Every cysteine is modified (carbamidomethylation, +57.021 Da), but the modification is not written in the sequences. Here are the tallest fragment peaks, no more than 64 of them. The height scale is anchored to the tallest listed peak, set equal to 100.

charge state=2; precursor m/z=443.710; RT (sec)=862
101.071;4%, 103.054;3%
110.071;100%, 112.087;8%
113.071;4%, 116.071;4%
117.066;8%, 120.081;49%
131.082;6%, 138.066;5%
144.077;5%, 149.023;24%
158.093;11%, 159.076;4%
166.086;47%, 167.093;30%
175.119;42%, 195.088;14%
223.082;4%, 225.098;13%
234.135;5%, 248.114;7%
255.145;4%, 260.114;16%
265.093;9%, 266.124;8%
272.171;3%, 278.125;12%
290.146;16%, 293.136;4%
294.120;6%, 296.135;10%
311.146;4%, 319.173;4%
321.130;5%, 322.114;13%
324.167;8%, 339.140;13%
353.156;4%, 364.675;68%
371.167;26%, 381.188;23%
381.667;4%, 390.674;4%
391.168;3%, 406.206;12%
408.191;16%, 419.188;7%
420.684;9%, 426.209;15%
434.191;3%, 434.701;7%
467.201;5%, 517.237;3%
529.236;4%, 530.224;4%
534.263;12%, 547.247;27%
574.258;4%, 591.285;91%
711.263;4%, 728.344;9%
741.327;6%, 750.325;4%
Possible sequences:
1) ASHGQSGSR (99%)
Modified residues: none
Elemental formula: C33H55N15O14
Bond coverage: 7 of 8
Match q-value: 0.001
Protein's organism: Homo sapiens
Peptide ends: one end was not made by the enzyme
Marked peaks: 101.071 imm(Q) | 110.071 imm(H) | 112.087 imm(R-NH3) | 131.082 a2+ | 158.093 y1-NH3+ | 159.076 b2+ | 167.093 int(HG-CO) | 175.119 y1+ | 195.088 int(HG) | 225.098 int(SH) | 278.125 b3-H2O+ | 296.135 b3+ | 319.173 y3+ | 353.156 b4+ | 364.675 y7++ | 406.206 y4+ | 408.191 y8++ | 434.701 prec-H2O++ | 517.237 y5-NH3+ | 534.263 y5+ | 574.258 y6-NH3+ | 591.285 y6+ | 728.344 y7+

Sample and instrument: The biological source of the sample is Homo sapiens. Tape-stripped stratum corneum; RapiGest extraction with sonication and heating, TCEP reduction, iodoacetamide alkylation, trypsin digestion, Oasis HLB desalting; label-free LC-MS/MS on Q Exactive. Experimental condition: material: skin stratum corneum (tape strip); clinical group: actinic keratosis lesion. Protease used: trypsin. The mass spectrometer used was Q Exactive, with HCD as the fragmentation method.